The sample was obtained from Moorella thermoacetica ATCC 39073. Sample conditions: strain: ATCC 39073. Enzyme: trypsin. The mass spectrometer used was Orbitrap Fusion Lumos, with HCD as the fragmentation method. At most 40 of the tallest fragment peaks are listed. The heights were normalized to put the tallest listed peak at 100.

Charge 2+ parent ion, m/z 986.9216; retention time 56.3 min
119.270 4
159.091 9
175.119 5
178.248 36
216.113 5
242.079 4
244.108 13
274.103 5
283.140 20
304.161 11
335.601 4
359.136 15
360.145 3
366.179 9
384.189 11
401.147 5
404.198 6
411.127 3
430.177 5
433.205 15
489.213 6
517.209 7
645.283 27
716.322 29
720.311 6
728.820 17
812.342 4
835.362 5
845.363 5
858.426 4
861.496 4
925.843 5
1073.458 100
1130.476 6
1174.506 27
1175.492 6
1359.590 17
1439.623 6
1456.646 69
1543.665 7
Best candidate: GWDASPGQTPMEAPDEER
Match probability: 99%
Not ruled out: none
Modifications: none
Elemental formula: C82H121N23O32S
Error: +0.9 ppm
Explained intensity: 80%
Bond coverage: 13 of 17
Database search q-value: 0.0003
Source protein: 4-diphosphocytidyl-2-C-methyl-D-erythritol kinase (ispE, Q2RMC8)
Residues whose order the peaks leave open: G1-W2, G7-Q8, P10-M11, P14-D15
Annotated peaks:
119.270 4 n/a
159.091 9 W immonium
175.119 5 y1
178.248 36 n/a
216.113 5 a2
242.079 4 n/a
244.108 13 b2
274.103 5 internal DAS
283.140 20 internal PGQ
304.161 11 y2
335.601 4 n/a
359.136 15 b3
360.145 3 n/a
366.179 9 n/a
384.189 11 internal PGQT
401.147 5 n/a
404.198 6 n/a
411.127 3 n/a
430.177 5 b4
433.205 15 y3
489.213 6 a5
517.209 7 b5
645.283 27 y5
716.322 29 y6
720.311 6 y13-17^2
728.820 17 y13^2
812.342 4 n/a
835.362 5 n/a
845.363 5 y7
858.426 4 n/a
861.496 4 n/a
925.843 5 n/a
1073.458 100 y9
1130.476 6 n/a
1174.506 27 y10
1175.492 6 n/a
1359.590 17 y12
1439.623 6 y13-17
1456.646 69 y13
1543.665 7 y14